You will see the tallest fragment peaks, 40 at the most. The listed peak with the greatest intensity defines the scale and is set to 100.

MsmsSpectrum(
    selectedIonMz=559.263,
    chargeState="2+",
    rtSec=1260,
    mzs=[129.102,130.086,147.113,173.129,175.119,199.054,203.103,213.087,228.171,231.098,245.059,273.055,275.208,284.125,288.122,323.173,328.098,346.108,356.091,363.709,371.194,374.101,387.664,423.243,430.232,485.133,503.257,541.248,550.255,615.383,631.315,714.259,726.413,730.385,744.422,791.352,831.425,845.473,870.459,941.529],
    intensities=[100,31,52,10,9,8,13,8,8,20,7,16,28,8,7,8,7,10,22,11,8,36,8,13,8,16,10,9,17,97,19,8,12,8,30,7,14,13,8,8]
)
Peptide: C(+39.99)ETEGPSVKK (confidence 75%); or something unlisted (confidence 25%)
Measured neutral mass: 1116.511 Da
Assigned peaks:
129.10	y1-H2O
615.38	y6
147.11	y1
374.10	b3
130.09	y1-NH3
744.42	y7
275.21	y2
356.09	b3-H2O
231.10	internal-ET
550.26	parent-H2O^2
273.06	b2
485.13	b4-H2O
423.24	y8^2
203.10	internal-ET-CO
845.47	y8
726.41	y7-H2O
363.71	y7-H2O^2
346.11	a3
228.17	internal-VK
213.09	internal-ET-H2O
284.13	internal-EGP
245.06	a2
288.12	internal-TEG

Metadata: The sample was sourced from Dicentrarchus labrax. Conditions of this sample: material: blood serum. The peptides come from proteins digested with trypsin. The instrument in this experiment was Orbitrap Exploris 480.